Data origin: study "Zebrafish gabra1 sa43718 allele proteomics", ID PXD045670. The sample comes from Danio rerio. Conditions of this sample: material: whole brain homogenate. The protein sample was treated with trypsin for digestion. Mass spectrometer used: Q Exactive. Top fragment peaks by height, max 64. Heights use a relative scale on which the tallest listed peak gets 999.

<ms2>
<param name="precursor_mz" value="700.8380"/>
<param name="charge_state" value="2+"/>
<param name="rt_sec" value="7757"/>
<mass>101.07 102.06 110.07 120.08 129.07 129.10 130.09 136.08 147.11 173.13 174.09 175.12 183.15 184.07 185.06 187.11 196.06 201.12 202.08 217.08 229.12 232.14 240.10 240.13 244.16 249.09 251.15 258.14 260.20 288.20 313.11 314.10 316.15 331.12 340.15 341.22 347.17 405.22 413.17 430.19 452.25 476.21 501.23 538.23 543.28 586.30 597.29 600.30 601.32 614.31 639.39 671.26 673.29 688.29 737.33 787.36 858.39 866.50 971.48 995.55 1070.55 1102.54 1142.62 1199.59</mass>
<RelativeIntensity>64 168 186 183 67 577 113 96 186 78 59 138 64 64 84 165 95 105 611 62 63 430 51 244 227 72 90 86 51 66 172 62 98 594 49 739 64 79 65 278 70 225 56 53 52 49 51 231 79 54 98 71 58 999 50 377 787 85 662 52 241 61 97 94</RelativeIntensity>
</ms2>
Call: NSEVIAVPDEDGR
Est. probability: 99%
Chemical formula: C57H93N17O24 | Theoretical neutral mass: 1399.6579 Da | Matched intensity: 59% | Backbone bonds with an ion: 10 of 12 | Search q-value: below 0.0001 | Protein match: Chromodomain-helicase-DNA-binding protein 4a isoform X1 (chd4a, A0A8M9PRM2) | Residues: 1574-1586 | Neutral mass: 1399.661 Da | Order not fixed by the main ion series: N1-S2, P8-D9
Fragment assignments: y1 at 175.12, y2 at 232.14, y3 at 347.17, y4 at 476.21, y6 at 688.29, y7 at 787.36, y8 at 858.39, y9 at 971.48, y10 at 1070.55, y11 at 1199.59, b2 at 202.08, b3 at 331.12, b4 at 430.19, b5 at 543.28, b6 at 614.31, y6-NH3 at 671.26, b2-H2O at 184.07, b2-NH3 at 185.06, b3-H2O at 313.11, b3-NH3 at 314.10, b4-NH3 at 413.17, b6-NH3 at 597.29, a2 at 174.09, internal-EV-CO at 201.12, internal-SE at 217.08, internal-EV at 229.12, internal-SEV at 316.15, Imm-E at 102.06
Probable co-eluting peptide: EKFENLGIQPPK, 2+, precursor 700.38. Ions: y1 at 147.11, y2 at 244.16, b2 at 258.14, y3 at 341.22, b3 at 405.22, y6 at 639.39, y8 at 866.50, y9 at 995.55, y10 at 1142.62